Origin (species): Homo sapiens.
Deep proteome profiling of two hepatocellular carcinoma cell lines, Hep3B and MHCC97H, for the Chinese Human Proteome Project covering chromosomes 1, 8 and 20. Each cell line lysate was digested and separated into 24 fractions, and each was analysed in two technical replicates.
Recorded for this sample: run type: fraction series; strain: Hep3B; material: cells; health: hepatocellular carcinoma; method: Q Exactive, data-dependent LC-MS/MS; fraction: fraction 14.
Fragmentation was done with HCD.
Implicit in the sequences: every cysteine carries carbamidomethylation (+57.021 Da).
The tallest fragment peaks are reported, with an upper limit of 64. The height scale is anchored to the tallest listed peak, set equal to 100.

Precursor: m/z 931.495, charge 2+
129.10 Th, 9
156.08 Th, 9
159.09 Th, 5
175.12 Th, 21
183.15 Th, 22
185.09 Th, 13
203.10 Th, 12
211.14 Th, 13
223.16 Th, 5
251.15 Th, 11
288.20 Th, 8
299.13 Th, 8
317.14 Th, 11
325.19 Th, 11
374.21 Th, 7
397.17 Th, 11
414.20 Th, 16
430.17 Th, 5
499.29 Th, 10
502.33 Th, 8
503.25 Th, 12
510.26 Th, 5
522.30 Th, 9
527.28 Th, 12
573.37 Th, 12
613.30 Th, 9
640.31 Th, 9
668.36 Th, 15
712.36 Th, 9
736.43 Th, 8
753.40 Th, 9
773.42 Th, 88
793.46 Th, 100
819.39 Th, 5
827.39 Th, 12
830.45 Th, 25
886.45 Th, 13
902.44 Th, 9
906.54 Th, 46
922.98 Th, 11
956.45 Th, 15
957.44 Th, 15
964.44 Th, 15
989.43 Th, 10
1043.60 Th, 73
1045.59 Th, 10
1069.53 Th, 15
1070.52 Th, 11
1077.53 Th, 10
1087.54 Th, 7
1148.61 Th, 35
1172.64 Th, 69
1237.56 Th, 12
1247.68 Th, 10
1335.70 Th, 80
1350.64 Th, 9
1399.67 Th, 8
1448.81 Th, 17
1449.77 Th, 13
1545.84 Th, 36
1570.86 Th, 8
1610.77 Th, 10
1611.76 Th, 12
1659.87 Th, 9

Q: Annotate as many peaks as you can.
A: {"175.12": "y1+", "183.15": "internal-PI-CO", "185.09": "b2-H2O+", "203.10": "b2+", "211.14": "internal-PI", "223.16": "internal-HI-CO", "251.15": "internal-HI", "288.20": "y2+", "299.13": "b3-H2O+", "317.14": "b3+", "325.19": "internal-NPI", "374.21": "internal-PIY", "397.17": "b4-NH3+", "414.20": "b4+", "430.17": "internal-YEH", "499.29": "a5+", "502.33": "y4+", "503.25": "internal-PIYE", "510.26": "b5-NH3+", "522.30": "y9++", "527.28": "b5+", "573.37": "y5+", "640.31": "internal-PIYEH", "668.36": "y11++", "736.43": "y6+", "753.40": "internal-PIYEHI", "773.42": "y13++", "793.46": "y7+", "819.39": "b7+", "830.45": "y14++", "906.54": "y8+", "922.98": "precursor-NH3++", "956.45": "b8+", "1043.60": "y9+", "1069.53": "b9+", "1172.64": "y10+", "1335.70": "y11+", "1545.84": "y13+", "1659.87": "y14+"}

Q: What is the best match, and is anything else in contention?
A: TTNPIYEHIGYATLLR (0.99)

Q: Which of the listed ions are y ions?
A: y1, y2, y4, y5, y6, y7, y8, y9, y10, y11, y13 and y14.

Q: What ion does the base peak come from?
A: m/z 793.46 corresponds to y7+, i.e. the last 7 residues (GYATLLR), charge 1+.

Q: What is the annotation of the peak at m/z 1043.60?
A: The peak at m/z 1043.60 is y9+: the last 9 residues (HIGYATLLR), charge 1+.

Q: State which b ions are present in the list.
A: b2, b3, b4, b5, b7, b8 and b9.